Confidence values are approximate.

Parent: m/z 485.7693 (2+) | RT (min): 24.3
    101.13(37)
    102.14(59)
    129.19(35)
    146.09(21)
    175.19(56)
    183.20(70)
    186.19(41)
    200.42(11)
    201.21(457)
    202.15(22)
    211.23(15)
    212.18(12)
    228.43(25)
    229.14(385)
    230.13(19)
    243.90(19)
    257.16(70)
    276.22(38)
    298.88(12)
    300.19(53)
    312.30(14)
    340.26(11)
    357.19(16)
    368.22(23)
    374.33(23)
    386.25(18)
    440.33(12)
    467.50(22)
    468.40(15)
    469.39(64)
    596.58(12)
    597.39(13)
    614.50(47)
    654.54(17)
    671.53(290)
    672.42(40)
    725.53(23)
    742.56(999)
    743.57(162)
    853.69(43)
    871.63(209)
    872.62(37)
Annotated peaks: [(742.56, "y7+"), (201.21, "a2+"), (229.14, "b2+"), (671.53, "y6+"), (871.63, "y8+"), (743.57, "y7+ isotope"), (469.39, "y4-NH3+"), (175.19, "y1+"), (300.19, "b3+"), (614.50, "y5+"), (853.69, "y8-H2O+"), (672.42, "y6+ isotope"), (276.22, "y2+"), (872.62, "y8+ isotope"), (725.53, "y7-NH3+"), (211.23, "b2-H2O+")]
Best match: VEAGQPITR
Conf.: 0.99
Could also be: nothing close
Mass error: -0.3 ppm | Protein's organism: Deinococcus radiodurans | Measured neutral mass: 969.524 Da | Order taken from the database: Q5-I7

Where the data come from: Protease for the digest: trypsin. The technique used to fragment the peptides was HCD. Fragment masses are of low resolution, good to about 0.5 m/z.